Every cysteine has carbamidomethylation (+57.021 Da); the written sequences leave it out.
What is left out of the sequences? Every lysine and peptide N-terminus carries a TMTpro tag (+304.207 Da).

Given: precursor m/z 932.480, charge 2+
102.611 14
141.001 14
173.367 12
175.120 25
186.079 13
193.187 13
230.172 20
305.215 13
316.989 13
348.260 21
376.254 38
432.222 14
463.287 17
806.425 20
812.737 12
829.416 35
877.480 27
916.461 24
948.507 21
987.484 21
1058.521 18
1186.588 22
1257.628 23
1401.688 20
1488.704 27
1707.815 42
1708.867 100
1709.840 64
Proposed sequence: ASGSAGAAASPSAAAAGER - 0.99
Theoretical neutral mass: 1862.9407 Da; Cleavages seen: 10 of 18; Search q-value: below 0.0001; Source protein: Stromal interaction molecule 2 (Stim2, P83093); Residues: 27-45; Organism: Mus musculus; Residues whose order the peaks leave open: G3-S4, G6-A7, P11-A15, A16-E18
Peak identities:
mz,ion
175.120,y1+
432.222,y4+
829.416,y9+
916.461,y10+
987.484,y11+
1058.521,y12+
1186.588,y14+
1257.628,y15+
1401.688,y17+
1488.704,y18+
376.254,b1+
463.287,b2+
806.425,b7+
877.480,b8+
948.507,b9+
348.260,a1+
305.215,tag ion

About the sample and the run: This sample is of Mus musculus origin. Sample conditions: material: medial prefrontal cortex. Protease: trypsin. Run on Orbitrap Fusion Lumos.